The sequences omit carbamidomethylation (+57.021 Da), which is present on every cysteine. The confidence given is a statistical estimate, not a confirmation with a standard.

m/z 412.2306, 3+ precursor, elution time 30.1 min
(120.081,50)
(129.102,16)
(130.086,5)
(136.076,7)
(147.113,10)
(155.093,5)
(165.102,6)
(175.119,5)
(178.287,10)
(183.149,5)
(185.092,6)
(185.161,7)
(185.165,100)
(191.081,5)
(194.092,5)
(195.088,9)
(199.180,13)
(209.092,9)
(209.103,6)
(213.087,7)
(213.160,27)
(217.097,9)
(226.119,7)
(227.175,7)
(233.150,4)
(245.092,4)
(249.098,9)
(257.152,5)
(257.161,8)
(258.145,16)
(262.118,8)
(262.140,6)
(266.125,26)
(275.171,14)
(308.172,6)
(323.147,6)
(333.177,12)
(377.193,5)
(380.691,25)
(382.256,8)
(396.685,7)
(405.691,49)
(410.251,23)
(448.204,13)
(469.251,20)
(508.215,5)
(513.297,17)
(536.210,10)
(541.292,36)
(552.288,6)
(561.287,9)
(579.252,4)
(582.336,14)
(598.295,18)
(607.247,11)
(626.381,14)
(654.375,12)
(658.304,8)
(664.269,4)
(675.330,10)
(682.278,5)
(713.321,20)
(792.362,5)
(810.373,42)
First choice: VIIVPDGEHAGK - confident
Mods: none; Elemental formula: C55H91N15O17; Theoretical neutral mass: 1233.6717 Da; Precursor mass error: -1.4 ppm; Explained intensity: 45%; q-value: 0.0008; From protein: Uncharacterized transcriptional regulator YjhU (yjhU, P39356); Location: 84-95; Neutral mass: 1233.670 Da
Interpreted peaks:
129.102,y1-H2O
130.086,y1-NH3
147.113,y1
185.165,a2
213.160,b2
257.161,y3-H2O
258.145,y3-NH3
266.125,HAG internal
275.171,y3
396.685,y8-H2O^2
405.691,y8^2
536.210,PDGEH internal
598.295,y6
607.247,PDGEHA internal
713.321,y7
792.362,y8-H2O
810.373,y8

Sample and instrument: Biological source: Escherichia coli. The study develops and validates false-discovery-rate estimation for protein-protein interactions identified by crosslinking mass spectrometry in E. coli. In this dataset, complexes affinity-purified from E. coli K12 strains with endogenously SPA-tagged RpoB, NusG or YacL were crosslinked with the photoactivatable crosslinker sulfo-SDA. Crosslinked peptides were separated by size exclusion and acquired per fraction in duplicate injections to map the binding site of YacL on RNA polymerase. Sample conditions: run type: fraction series; strain: K12; material: affinity pull-down eluate from cell lysate; genotype: SPA-tagged nusG; treatment: anti-FLAG pull-down, bait NusG; extract: sulfo-SDA crosslinked tryptic peptides, peptide size exclusion fraction; fraction: SEC fraction 10. Cleavage enzyme: trypsin. Tandem mass spectra were obtained on Orbitrap Fusion Lumos.